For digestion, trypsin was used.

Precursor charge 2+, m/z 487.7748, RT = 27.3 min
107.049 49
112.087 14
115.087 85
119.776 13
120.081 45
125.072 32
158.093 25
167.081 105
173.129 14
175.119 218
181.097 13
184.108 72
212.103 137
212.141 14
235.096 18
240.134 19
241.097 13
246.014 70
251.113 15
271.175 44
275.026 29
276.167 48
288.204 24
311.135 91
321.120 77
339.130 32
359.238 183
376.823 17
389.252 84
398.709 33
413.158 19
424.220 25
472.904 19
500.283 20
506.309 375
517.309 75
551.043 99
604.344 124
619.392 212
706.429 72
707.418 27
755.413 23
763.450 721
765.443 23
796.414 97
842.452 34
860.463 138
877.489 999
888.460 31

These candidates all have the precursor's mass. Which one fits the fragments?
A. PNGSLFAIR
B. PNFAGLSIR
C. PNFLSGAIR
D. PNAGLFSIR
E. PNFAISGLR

A, which is PNGSLFAIR. Totals of matched b and y ions: 9 for A, 5 for B, 6 for C, 5 for D and 5 for E.

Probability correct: 0.99
Assignments: immonium R-NH3 at 112.09, immonium F at 120.08, y1-NH3 at 158.09, y1 at 175.12, a2 at 184.11, b2 at 212.10, b3-H2O at 251.11, y2-NH3 at 271.18, y2 at 288.20, b4-NH3 at 339.13, y3 at 359.24, y4 at 506.31, y5 at 619.39, y6 at 706.43, y7 at 763.45, y8-NH3 at 860.46, y8 at 877.49